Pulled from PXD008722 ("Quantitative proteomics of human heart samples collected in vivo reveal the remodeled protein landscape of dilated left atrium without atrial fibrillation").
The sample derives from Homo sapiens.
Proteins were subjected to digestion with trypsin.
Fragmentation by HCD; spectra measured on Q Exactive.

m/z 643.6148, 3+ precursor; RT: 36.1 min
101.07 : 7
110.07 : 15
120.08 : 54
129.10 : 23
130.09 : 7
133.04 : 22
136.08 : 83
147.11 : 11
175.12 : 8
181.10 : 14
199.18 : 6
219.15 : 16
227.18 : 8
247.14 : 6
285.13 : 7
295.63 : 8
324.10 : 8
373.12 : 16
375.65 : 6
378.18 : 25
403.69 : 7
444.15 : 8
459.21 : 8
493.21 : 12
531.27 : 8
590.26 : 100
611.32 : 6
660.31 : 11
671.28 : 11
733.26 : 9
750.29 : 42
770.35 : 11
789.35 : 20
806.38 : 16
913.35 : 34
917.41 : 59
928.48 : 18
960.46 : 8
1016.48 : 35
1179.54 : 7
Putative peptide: FVFHQ[Deamidated]EQVYC[Carbamidomethyl]PDC[Carbamidomethyl]AK (0.98)
Modified residues: deamidation on Q5, carbamidomethylation on C10 and carbamidomethylation on C13
Calculated mass: 1927.8233 Da
Mass error: -0.4 ppm
Matched intensity: 85%
Observed mass: 1927.823 Da
What each peak is: y5 (590.26) | immonium Y (136.08) | b7 (917.41) | immonium F (120.08) | y6 (750.29) | b8 (1016.48) | y7 (913.35) | y3 (378.18) | y1-18 (129.10) | immonium C(cam) (133.04) | b6 (789.35) | C[Carbamidomethyl]PD internal (373.12) | a2 (219.15) | immonium H (110.07) | y4 (493.21) | b5 (660.31) | y1 (147.11) | y6-17 (733.26) | b7^2 (459.21) | y5^2 (295.63) | YC[Carbamidomethyl] internal (324.10) | PDC[Carbamidomethyl]A internal (444.15) | b4 (531.27) | FH internal (285.13) | b9 (1179.54) | immonium Q (101.07) | y1-17 (130.09) | y6^2 (375.65) | b2 (247.14)